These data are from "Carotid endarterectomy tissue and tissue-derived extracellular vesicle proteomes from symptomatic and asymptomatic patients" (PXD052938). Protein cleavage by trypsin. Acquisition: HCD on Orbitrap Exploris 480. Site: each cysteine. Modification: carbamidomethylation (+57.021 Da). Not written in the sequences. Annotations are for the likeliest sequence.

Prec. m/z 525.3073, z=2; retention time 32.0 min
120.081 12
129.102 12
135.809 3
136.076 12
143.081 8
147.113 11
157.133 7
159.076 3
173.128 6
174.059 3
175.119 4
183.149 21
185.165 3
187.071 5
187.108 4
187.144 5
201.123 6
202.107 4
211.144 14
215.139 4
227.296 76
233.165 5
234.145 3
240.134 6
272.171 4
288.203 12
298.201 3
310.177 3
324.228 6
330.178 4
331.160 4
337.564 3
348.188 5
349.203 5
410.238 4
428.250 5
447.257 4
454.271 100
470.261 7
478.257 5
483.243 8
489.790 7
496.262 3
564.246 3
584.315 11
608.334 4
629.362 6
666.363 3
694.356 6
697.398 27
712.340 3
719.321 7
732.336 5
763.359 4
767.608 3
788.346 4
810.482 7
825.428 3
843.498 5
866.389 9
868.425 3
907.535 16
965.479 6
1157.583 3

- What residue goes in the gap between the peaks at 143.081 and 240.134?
  Gap 97.053: proline (P), residue mass 97.053.

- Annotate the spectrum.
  {"147.11": "y1+", "234.15": "y2+", "348.19": "y3+", "447.26": "y4+", "584.32": "y5+", "697.40": "y6+", "349.20": "y6++", "810.48": "y7+", "907.54": "y8+", "454.27": "y8++", "489.79": "y9++", "143.08": "b2+", "240.13": "b3+", "129.10": "y1-H2O+", "330.18": "y3-H2O+", "331.16": "y3-NH3+", "324.23": "internal-PIL"}

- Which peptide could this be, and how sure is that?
  AAPILHVNSK, near certain

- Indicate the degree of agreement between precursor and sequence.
  Calculated m/z: 525.3087; error: -2.7 ppm.

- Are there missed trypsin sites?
  None.

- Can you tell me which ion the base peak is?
  At m/z 454.271: y8++, corresponding to the last 8 residues (PILHVNSK), charge 2+.